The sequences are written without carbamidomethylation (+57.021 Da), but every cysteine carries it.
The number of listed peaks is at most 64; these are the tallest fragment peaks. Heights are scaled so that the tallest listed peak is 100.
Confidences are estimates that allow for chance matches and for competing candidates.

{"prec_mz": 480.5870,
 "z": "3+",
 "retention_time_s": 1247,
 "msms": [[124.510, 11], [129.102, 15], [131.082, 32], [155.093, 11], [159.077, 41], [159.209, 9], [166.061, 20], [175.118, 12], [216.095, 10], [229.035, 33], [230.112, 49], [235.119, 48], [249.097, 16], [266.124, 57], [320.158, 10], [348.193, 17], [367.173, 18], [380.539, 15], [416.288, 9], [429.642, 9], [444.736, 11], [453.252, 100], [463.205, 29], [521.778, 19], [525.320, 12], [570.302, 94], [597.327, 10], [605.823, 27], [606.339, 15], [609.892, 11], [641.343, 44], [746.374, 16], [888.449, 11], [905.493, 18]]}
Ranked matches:
#1 SAAAPHPAPDRPPR (0.99)
Molecular formula: C62H98N22O18; Monoisotopic mass: 1438.7429 Da; Explained intensity: 59%; Bonds covered: 7 of 13; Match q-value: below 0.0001; Measured neutral mass: 1438.739 Da
Fragment matches: 131.082 = a2; 159.077 = b2; 175.118 = y1; 230.112 = b3; 235.119 = int PH; 444.736 = y8-NH3^2; 453.252 = y8^2; 521.778 = y9^2; 525.320 = y4; 570.302 = y10^2; 605.823 = y11^2; 641.343 = y12^2; 905.493 = y8

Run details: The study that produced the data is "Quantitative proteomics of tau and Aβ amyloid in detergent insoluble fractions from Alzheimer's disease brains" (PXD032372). organism=Homo sapiens. Sample conditions: material: frontal cortex; clinical group: Alzheimer's disease. Digestion of the proteins employed trypsin. How were the spectra acquired? On Orbitrap Eclipse, using HCD.